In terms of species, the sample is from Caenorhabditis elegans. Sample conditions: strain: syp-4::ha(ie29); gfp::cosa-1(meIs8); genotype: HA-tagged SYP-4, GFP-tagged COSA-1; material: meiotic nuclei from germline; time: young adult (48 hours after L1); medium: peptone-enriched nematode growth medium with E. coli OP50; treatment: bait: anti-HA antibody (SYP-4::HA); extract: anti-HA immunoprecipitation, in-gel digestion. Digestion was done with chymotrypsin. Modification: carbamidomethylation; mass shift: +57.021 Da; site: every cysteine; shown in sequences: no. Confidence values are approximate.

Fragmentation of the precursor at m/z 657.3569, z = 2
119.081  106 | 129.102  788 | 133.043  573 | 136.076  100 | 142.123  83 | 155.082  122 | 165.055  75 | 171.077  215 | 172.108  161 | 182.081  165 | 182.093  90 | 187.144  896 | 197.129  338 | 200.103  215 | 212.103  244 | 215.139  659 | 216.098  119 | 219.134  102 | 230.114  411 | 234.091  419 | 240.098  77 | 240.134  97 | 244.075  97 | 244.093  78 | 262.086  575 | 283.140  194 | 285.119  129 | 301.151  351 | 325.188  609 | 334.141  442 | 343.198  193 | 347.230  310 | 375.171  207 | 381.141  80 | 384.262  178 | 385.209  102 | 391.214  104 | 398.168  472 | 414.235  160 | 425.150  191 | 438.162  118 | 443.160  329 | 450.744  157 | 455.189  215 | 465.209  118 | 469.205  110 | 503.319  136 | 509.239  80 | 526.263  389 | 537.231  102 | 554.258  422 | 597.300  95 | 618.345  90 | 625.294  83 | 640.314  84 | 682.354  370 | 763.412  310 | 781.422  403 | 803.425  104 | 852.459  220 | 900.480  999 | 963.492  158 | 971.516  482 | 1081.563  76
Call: ITQAPNADGVKVT [0.99]
Precursor error: +0.4 ppm
Explained intensity: 45%
Backbone bonds with an ion: 8 of 12
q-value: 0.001
Termini: one end was not made by the enzyme
Order taken from the database: I1-T2, N6-A7, G9-V10, V12-T13
Fragment annotation: y2 +VT (219.134), y3 +K (347.230), y5 +GV (503.319), y6 +D (618.345), y8 +NA (803.425), y9 +P (900.480), y9++ (450.744), y10 +A (971.516), b2 +IT (215.139), b3 +Q (343.198), b4 +A (414.235), y11-H2O (1081.563), b2-H2O (197.129), b3-H2O (325.188), a2 (187.144), internal ADG (244.093), internal APN (283.140), internal TQA (301.151), internal GVKV (384.262), internal PNAD (398.168), internal PNADG (455.189), internal PNADGV (554.258)